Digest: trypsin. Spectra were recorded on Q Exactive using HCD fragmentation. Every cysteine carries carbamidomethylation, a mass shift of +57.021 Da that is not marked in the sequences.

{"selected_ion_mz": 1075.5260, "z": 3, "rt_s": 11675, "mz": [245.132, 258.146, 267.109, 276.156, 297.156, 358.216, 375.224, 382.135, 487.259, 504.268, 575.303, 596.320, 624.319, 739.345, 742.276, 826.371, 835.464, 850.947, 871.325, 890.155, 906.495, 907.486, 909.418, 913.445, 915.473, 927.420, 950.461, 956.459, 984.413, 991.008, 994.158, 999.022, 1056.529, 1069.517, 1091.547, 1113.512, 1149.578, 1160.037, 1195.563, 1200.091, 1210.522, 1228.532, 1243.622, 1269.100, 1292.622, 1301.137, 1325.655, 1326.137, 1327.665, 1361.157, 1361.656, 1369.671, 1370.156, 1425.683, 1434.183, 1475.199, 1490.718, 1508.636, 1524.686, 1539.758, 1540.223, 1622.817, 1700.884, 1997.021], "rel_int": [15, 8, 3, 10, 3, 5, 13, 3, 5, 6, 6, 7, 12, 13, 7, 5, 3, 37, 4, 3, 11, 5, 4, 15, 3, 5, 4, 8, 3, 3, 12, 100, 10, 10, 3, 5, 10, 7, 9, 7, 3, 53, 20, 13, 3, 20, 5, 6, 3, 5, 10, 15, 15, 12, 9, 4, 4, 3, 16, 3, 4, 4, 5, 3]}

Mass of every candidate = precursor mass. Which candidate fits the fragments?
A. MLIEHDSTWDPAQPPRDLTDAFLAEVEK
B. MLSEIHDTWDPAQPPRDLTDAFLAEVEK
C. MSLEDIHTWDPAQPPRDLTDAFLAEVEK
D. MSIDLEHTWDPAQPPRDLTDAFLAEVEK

(A)
b and y ions matched to peaks: 35 for A, 29 for B, 26 for C and 26 for D.

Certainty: 99%
Ion assignments: 245.132 is b2, 258.146 is y2-H2O, 267.109 is int(EH), 276.156 is y2, 297.156 is int(PAQ), 358.216 is b3, 375.224 is y3, 382.135 is int(EHD), 487.259 is b4, 504.268 is y4, 575.303 is y5, 596.320 is a5, 624.319 is b5, 739.345 is b6, 826.371 is b7, 835.464 is y7, 850.947 is y15++, 906.495 is y8, 909.418 is b8-H2O, 927.420 is b8, 956.459 is y25+++, 994.158 is y26+++, 999.022 is y18++, 1056.529 is y19++, 1069.517 is parent-H2O+++, 1113.512 is b9, 1149.578 is y20++, 1160.037 is b20++, 1195.563 is b21++, 1200.091 is y21++, 1210.522 is b10-H2O, 1228.532 is b10, 1243.622 is y22++, 1269.100 is b22++, 1292.622 is y23-NH3++, 1301.137 is y23++, 1325.655 is b23++, 1361.157 is b24++, 1361.656 is b24++ 13C, 1369.671 is y24++, 1425.683 is b25++, 1434.183 is y25++, 1475.199 is b26++, 1490.718 is y26++, 1524.686 is b13, 1700.884 is y15, 1997.021 is y18